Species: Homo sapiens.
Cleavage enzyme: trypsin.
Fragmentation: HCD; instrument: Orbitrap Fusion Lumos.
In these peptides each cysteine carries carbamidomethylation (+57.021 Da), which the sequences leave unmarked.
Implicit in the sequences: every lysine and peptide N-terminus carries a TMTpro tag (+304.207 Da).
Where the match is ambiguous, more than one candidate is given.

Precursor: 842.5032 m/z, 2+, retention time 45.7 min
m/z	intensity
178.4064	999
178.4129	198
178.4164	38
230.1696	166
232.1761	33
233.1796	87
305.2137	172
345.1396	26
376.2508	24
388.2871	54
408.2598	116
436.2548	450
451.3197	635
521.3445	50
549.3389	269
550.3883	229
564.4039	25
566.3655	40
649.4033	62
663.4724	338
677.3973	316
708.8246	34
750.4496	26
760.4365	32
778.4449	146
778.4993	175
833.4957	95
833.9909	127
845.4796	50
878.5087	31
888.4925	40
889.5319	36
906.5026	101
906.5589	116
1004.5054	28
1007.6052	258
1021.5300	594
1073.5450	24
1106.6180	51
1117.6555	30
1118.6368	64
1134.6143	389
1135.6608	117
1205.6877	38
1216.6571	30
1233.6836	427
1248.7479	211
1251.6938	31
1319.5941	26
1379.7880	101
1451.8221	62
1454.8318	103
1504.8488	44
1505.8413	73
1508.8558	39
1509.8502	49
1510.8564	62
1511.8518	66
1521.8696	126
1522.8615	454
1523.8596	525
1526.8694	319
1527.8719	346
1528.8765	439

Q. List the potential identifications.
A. MLQTQDLVK
Estimated confidence: firm

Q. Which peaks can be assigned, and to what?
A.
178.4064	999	n/a
178.4129	198	n/a
178.4164	38	n/a
230.1696	166	n/a
232.1761	33	n/a
233.1796	87	n/a
305.2137	172	intact tag
345.1396	26	int TQD
376.2508	24	n/a
388.2871	54	n/a
408.2598	116	a1
436.2548	450	b1
451.3197	635	y1
521.3445	50	a2
549.3389	269	b2
550.3883	229	y2
564.4039	25	n/a
566.3655	40	n/a
649.4033	62	a3
663.4724	338	y3
677.3973	316	b3
708.8246	34	n/a
750.4496	26	a4
760.4365	32	b4-H2O
778.4449	146	b4
778.4993	175	y4
833.4957	95	parent-H2O++
833.9909	127	parent-NH3++
845.4796	50	n/a
878.5087	31	a5
888.4925	40	b5-H2O
889.5319	36	y5-NH3
906.5026	101	b5
906.5589	116	y5
1004.5054	28	b6-NH3
1007.6052	258	y6
1021.5300	594	b6
1073.5450	24	n/a
1106.6180	51	a7
1117.6555	30	y7-H2O
1118.6368	64	y7-NH3
1134.6143	389	b7
1135.6608	117	y7
1205.6877	38	a8
1216.6571	30	b8-NH3
1233.6836	427	b8
1248.7479	211	y8
1251.6938	31	n/a
1319.5941	26	n/a
1379.7880	101	n/a
1451.8221	62	n/a
1454.8318	103	n/a
1504.8488	44	n/a
1505.8413	73	n/a
1508.8558	39	n/a
1509.8502	49	n/a
1510.8564	62	n/a
1511.8518	66	n/a
1521.8696	126	n/a
1522.8615	454	n/a
1523.8596	525	n/a
1526.8694	319	n/a
1527.8719	346	n/a
1528.8765	439	n/a

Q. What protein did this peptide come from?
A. Delta(3,5)-Delta(2,4)-dienoyl-CoA isomerase, mitochondrial (ECH1, Q13011), residues 301 to 309.

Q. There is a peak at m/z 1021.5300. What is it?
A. m/z 1021.5300, ion b6, the first 6 residues (MLQTQD), charge 1+.

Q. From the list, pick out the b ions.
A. b1, b2, b3, b4, b5, b6, b7 and b8.

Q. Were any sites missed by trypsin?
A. None.